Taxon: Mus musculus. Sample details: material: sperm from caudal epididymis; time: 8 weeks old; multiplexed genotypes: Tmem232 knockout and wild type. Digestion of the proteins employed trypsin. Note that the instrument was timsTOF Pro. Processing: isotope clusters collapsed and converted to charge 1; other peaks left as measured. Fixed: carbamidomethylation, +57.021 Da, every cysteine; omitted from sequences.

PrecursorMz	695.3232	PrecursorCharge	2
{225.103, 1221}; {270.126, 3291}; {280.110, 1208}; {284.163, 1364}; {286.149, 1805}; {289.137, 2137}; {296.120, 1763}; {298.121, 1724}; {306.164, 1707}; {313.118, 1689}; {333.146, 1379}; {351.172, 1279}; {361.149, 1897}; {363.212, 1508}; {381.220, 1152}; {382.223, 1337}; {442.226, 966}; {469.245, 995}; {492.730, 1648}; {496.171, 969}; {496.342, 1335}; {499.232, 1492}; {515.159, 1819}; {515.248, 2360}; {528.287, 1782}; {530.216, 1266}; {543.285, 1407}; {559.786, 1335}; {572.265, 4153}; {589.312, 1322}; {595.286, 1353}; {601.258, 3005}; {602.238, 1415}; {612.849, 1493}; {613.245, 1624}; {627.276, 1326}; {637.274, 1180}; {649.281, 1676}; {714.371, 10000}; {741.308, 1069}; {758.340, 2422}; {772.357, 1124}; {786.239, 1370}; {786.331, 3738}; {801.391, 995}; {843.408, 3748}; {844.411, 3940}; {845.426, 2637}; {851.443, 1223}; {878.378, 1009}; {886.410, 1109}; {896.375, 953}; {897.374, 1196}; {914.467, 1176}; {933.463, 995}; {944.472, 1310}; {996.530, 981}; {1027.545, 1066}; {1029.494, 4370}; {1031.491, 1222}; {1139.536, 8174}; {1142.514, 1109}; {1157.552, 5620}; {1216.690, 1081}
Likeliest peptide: TMQWEWFHPK
Certainty: 0.99
Alternative assignments: none found
Mods: none | Calculated monoisotopic mass: 1388.6336 Da | Precursor mass error: -1.2 ppm | Intensity explained: 36% | Cleavages seen: 6 of 9 | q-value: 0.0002 | Protein: Radial spoke head protein 6 homolog A (Rsph6a, Q8CDR2) | Residues: 239-248 | Protein's organism: Mus musculus
Peaks accounted for: b3 at 361.149, y3-H2O at 363.212, y3 at 381.220, y7++ at 515.248, y4 at 528.287, b4-NH3 at 530.216, y5 at 714.371, y6 at 843.408, y6 isotope at 844.411, y7 at 1029.494, y8-H2O at 1139.536, y8 at 1157.552